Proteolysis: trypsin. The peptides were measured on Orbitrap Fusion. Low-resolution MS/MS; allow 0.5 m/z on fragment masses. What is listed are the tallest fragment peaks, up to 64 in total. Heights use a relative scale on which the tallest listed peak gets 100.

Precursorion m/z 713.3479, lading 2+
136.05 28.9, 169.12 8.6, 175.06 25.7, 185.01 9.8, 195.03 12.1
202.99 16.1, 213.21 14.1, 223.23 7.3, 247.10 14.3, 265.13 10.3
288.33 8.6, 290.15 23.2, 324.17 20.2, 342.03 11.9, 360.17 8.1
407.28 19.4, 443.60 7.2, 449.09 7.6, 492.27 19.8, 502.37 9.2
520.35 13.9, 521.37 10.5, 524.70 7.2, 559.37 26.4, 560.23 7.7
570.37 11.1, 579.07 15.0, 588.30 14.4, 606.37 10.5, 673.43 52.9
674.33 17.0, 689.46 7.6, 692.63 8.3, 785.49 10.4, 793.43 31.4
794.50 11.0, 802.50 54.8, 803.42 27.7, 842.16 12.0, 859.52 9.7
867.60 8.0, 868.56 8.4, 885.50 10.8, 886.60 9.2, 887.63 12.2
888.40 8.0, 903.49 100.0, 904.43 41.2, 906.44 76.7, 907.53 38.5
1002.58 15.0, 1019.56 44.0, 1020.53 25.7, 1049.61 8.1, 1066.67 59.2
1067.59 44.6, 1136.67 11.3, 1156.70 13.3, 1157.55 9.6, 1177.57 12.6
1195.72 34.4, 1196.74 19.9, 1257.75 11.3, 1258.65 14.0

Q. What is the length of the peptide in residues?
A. Peptide length = 12 residues.

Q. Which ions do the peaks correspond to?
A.
mz,ion
175.06,y1
288.33,y2
502.37,y4
559.37,y5
673.43,y6
802.50,y7
903.49,y8
1066.67,y9
1195.72,y10
360.17,b3
785.49,y7-NH3
885.50,y8-H2O
524.70,y9-H2O++
1177.57,y10-H2O
213.21,b2-H2O
906.44,b8-H2O
136.05,immonium Y
560.23,y5 M+1
674.33,y6 M+1
803.42,y7 M+1
904.43,y8 M+1
907.53,b8-H2O M+1
1067.59,y9 M+1
1196.74,y10 M+1

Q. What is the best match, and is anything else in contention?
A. ETEYTENGTLIR (0.99)